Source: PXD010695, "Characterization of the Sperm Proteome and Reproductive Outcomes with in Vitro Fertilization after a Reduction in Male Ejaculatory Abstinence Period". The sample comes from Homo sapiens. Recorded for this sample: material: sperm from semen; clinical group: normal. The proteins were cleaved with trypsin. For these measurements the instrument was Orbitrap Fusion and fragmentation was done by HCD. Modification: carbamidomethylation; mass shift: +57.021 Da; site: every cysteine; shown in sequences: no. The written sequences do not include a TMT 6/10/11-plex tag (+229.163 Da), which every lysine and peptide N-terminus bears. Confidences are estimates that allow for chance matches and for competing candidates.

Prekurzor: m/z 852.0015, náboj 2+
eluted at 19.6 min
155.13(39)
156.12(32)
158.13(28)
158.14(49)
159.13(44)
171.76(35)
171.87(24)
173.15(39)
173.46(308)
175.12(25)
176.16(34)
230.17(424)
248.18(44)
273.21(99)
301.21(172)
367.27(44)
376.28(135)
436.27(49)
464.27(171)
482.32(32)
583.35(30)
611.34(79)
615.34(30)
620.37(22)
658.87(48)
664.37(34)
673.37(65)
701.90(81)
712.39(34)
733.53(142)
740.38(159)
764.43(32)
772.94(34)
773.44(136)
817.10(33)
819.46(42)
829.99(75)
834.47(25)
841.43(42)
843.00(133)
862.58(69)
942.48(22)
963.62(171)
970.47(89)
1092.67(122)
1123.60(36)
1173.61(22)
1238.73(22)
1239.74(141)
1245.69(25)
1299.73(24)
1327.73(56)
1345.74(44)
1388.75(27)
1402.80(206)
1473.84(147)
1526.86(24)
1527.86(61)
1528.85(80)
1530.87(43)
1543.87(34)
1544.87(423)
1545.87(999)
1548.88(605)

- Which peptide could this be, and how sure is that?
  AYFETEKK
Posterior probability: 0.99

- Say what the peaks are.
  y1 +K: 376.28
y2 +K: 733.53
y3 +E: 862.58
y4 +T: 963.62
y4^2: 482.32
y5 +E: 1092.67
y6 +F: 1239.74
y6^2: 620.37
y7 +Y: 1402.80
y7^2: 701.90
b1 +A: 301.21
b2 +Y: 464.27
b3 +F: 611.34
b4 +E: 740.38
b5 +T: 841.43
b6 +E: 970.47
b7 +K: 1327.73
b7^2: 664.37
a1: 273.21
a2: 436.27
a3: 583.35
a4: 712.39
a6: 942.48
a7: 1299.73
prec-18^2: 843.00
intact tag: 230.17

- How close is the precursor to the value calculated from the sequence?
  m/z calculated: 852.0028. Resulting error: -1.5 ppm.